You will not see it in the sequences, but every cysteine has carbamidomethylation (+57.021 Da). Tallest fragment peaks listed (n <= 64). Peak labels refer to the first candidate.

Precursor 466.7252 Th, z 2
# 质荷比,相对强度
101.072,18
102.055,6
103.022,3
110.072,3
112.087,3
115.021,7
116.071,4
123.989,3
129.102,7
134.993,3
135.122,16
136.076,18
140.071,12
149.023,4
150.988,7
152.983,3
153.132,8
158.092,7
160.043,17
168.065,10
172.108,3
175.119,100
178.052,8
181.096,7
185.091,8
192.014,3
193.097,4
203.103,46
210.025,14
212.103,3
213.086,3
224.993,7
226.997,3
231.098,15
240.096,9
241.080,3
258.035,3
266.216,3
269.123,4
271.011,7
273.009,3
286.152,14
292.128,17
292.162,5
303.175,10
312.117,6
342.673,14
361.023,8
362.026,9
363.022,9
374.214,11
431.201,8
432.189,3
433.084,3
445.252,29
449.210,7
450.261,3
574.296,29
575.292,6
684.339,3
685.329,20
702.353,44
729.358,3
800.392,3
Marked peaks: y1 +R at 175.119, y2 +Q at 303.175, y3 +A at 374.214, y4 +A at 445.252, y5 +E at 574.296, y6 +Q at 702.353, b2 +TE at 231.098, y1-17 at 158.092, y2-17 at 286.152, y6-18 at 684.339, y6-17 at 685.329, y6-18^2+ at 342.673, b2-18 at 213.086, a2 at 203.103, Q immonium at 101.072, E immonium at 102.055, R-17 immonium at 112.087
Match: TEQEAAQR (99%)
PTMs: none; Elemental formula: C36H61N13O16; Calculated mass: 931.4359 Da; Precursor mass error: -0.1 ppm; Explained intensity: 55%; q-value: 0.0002; Source protein: Calmodulin-regulated spectrin-associated protein 3 (Camsap3, Q80VC9); Position in protein: 184-191; Species: Mus musculus; Neutral mass: 931.436 Da; Order not fixed by the main ion series: T1-E2

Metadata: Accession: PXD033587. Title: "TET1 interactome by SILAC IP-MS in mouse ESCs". organism=Mus musculus. Sample conditions: material: embryonic stem cells; silac mix: Tet1 FLAG IP (light) vs empty vector IP (heavy). Peptides were generated by digestion with trypsin. The fragmentation method was HCD, and the measurements were made on LTQ Orbitrap Velos.